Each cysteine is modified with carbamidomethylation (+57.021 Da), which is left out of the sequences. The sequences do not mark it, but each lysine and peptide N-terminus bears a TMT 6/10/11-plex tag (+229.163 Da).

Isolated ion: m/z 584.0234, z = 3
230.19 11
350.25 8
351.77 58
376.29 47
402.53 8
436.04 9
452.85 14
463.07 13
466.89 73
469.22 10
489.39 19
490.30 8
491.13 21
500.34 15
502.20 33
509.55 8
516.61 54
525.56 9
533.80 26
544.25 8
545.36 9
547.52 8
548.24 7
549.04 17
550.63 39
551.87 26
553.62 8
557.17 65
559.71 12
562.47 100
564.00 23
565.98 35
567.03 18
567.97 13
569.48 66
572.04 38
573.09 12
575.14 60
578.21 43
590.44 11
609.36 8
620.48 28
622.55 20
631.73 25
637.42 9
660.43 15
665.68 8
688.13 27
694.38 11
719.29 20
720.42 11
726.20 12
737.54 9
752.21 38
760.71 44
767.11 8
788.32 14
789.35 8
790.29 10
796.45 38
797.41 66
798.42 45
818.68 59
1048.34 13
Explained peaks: 376.29 [y1 +K]; 489.39 [y2 +L]; 590.44 [y3 +T]; 719.29 [y4 +E]; 818.68 [y5 +V]; 351.77 [b2++ +KD]; 402.53 [b3++ +T]; 466.89 [b4++ +E]; 516.61 [b5++ +V]; 631.73 [b7++ +ET]; 688.13 [b8++ +L]; 572.04 [b6-H2O++]; 622.55 [b7-H2O++]; 578.21 [precursor-H2O+++]; 490.30 [y2 iso1]; 720.42 [y4 iso1]
Rank 1: KDTEVETLK (prob. 0.99)
PTMs: only the fixed ones
Formula: C69[13C]12H139N14[15N]3O24
Error: -0.5 ppm
Cleavages seen: 7 of 8
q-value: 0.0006
Protein: Protein zwilch homolog (ZWILCH, Q9H900)
Location: 318-326
Protein's organism: Homo sapiens
Stretches of unproven order: K1-D2

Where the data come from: The sample is from Homo sapiens. Conditions of this sample: run type: fraction series; material: hiPSC-derived pancreatic endocrine cells and adult pancreatic islets (mixed in TMT pool); extract: basic pH reversed-phase peptide fraction. enzyme=trypsin. Acquisition: CID on Orbitrap Fusion. Expect fragment mass errors of up to 0.5 m/z.